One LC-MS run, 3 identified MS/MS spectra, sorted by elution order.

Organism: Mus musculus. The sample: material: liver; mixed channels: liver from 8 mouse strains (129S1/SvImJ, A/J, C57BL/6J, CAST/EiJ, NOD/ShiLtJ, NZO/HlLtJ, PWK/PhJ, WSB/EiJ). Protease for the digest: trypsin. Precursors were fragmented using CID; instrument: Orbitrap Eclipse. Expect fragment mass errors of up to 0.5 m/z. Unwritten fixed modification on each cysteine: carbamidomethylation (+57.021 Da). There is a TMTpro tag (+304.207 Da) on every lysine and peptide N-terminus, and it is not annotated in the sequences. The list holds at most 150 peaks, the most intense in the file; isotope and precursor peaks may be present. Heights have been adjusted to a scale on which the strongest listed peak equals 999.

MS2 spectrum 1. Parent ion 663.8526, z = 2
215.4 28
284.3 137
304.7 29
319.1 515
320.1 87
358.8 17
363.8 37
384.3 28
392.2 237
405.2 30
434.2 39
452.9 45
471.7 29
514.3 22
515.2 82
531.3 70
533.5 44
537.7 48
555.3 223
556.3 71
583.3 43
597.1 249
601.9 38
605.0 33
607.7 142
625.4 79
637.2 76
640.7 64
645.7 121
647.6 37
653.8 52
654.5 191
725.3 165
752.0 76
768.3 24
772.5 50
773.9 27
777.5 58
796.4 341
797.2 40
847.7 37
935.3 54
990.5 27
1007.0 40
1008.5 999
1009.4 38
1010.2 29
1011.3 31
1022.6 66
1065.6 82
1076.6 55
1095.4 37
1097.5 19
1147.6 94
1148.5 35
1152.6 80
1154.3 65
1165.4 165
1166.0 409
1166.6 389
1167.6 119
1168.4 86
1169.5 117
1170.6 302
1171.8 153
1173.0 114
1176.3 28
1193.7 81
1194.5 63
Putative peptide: SYVAAPDGSR
Confidence in the match: firm, 99%
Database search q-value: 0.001
Protein match: Beta-ureidopropionase (Upb1, Q8VC97)
Species: Mus musculus
Precursor neutral mass: 1325.691 Da
Residues the ladder does not order: V3-A4
Matched peaks: 319.1 = y3, 392.2 = b1, 434.2 = y4, 531.3 = y5, 555.3 = b2, 556.3 = b2 13C, 725.3 = b4, 796.4 = b5, 990.5 = b7-H2O, 1008.5 = b7, 1009.4 = b7 13C, 1065.6 = b8, 1152.6 = b9

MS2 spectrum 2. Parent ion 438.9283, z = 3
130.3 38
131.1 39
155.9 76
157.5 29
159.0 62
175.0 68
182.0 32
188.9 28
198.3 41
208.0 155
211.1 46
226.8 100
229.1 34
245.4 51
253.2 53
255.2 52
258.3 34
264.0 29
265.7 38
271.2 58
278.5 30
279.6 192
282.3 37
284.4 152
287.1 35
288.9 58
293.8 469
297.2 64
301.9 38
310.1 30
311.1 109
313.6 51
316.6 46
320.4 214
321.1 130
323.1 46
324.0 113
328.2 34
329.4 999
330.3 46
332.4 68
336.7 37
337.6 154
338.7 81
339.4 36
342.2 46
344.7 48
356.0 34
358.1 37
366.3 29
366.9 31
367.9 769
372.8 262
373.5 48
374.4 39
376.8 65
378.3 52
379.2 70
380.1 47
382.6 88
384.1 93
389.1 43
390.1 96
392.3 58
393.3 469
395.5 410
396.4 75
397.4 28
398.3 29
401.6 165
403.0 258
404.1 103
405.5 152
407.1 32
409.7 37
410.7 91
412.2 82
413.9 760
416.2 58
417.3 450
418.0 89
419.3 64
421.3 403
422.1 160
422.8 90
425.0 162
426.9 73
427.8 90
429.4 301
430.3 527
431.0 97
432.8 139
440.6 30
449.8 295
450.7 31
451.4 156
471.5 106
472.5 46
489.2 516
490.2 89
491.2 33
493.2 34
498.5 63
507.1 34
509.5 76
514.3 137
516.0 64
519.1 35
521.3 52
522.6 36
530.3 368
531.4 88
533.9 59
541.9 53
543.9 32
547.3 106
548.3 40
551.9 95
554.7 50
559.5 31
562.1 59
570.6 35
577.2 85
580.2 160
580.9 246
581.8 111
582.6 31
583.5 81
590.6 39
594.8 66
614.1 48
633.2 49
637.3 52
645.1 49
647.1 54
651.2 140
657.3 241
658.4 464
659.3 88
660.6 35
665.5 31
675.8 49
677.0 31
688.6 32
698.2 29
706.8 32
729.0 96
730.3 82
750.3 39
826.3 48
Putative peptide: PSPAQLELR
Confidence in the match: firm, 99%
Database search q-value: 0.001
Protein match: Pyridoxal kinase (Pdxk, Q8K183)
Species: Mus musculus
Precursor neutral mass: 1313.763 Da
Residues the ladder does not order: P1-S2, L8-R9
Matched peaks: 293.8 = b3²⁺, 320.4 = b4-H2O²⁺, 329.4 = b4²⁺, 393.3 = b5²⁺, 413.9 = y7²⁺, 417.3 = y3, 449.8 = b6²⁺, 489.2 = b2, 490.2 = b2 13C, 514.3 = b7²⁺, 530.3 = y4, 531.4 = y4 13C, 657.3 = b4, 658.4 = y5, 659.3 = y5 13C

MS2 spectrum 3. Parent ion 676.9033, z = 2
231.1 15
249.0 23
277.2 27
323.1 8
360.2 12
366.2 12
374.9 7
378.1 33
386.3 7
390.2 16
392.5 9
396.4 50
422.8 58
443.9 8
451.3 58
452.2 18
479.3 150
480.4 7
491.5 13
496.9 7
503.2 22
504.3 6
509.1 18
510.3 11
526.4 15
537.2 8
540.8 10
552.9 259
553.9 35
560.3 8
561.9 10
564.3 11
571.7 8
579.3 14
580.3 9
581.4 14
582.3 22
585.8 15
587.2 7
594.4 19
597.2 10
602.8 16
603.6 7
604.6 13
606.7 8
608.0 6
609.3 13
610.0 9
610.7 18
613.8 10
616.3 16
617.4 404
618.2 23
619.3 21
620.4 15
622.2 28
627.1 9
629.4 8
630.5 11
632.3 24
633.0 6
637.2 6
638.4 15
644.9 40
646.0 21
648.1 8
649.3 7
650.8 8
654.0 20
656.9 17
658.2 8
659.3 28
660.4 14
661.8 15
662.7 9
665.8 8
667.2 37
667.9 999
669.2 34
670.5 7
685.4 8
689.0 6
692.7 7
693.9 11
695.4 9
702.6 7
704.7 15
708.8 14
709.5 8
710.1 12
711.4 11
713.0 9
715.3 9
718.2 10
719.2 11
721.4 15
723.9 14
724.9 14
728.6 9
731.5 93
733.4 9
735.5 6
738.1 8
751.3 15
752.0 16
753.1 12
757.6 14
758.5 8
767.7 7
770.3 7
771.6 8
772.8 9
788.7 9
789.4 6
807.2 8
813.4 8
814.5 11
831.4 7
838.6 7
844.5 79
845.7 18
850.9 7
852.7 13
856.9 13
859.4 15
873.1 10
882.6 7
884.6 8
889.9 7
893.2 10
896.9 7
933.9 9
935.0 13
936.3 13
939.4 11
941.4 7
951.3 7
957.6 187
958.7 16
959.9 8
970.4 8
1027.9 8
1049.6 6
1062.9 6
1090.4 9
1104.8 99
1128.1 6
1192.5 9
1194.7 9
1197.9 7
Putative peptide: DLVVLLFET
Confidence in the match: firm, 99%
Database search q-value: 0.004
Protein match: Heat shock protein HSP 90-beta (Hsp90ab1, P11499)
Species: Mus musculus
Precursor neutral mass: 1351.792 Da
Residues the ladder does not order: D1-V3, E8-T9
Matched peaks: 249.0 = y2, 378.1 = y3-H2O, 622.2 = y5, 632.3 = b3, 667.9 = prec-H2O²⁺, 731.5 = b4, 844.5 = b5, 845.7 = b5 13C, 957.6 = b6, 958.7 = b6 13C, 1104.8 = b7